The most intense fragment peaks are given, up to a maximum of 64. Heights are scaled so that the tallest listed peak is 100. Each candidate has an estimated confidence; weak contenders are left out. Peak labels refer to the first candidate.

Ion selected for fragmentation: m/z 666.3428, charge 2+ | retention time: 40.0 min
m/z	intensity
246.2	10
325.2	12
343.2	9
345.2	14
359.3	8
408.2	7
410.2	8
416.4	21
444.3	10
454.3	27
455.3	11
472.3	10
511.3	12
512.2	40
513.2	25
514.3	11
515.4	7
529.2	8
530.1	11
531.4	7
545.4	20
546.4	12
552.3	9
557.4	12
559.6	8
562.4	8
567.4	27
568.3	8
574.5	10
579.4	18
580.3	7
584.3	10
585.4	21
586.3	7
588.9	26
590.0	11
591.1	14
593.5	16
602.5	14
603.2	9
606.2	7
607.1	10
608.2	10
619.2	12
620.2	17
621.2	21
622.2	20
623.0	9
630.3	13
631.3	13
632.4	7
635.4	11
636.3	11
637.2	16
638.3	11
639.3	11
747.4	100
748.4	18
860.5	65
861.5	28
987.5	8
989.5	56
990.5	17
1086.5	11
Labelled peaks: 747.4 is y7, 860.5 is y8, 989.5 is y9, 861.5 is y8 13C, 454.3 is b5-H2O, 567.4 is b6-H2O, 416.4 is y4, 585.4 is b6, 545.4 is y5, 748.4 is y7 13C, 990.5 is y9 13C, 602.5 is y11²⁺, 345.2 is y3, 325.2 is b4-H2O, 557.4 is a6, 455.3 is b5-H2O 13C, 1086.5 is b11, 444.3 is a5, 472.3 is b5, 246.2 is y2, 343.2 is b4, 987.5 is b10, 568.3 is b6-H2O 13C, 586.3 is b6 13C
Peptide call: GATIEISDEAVAR (secure)
Molecular formula: C55H94N16O22
Calculated mass: 1330.6729 Da
Mass error: -1.4 ppm
Order taken from the database: G1-A2, T3-I4, S7-D8, A12-R13

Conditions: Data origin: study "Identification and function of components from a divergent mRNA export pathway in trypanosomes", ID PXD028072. Taxonomy: Trypanosoma cruzi Dm28c. Conditions of this sample: strain: Dm28c; genotype: wild type. Cleavage enzyme: trypsin. Instrument of acquisition: LTQ Orbitrap XL ETD. MS2 resolution: low (0.5 m/z tolerance).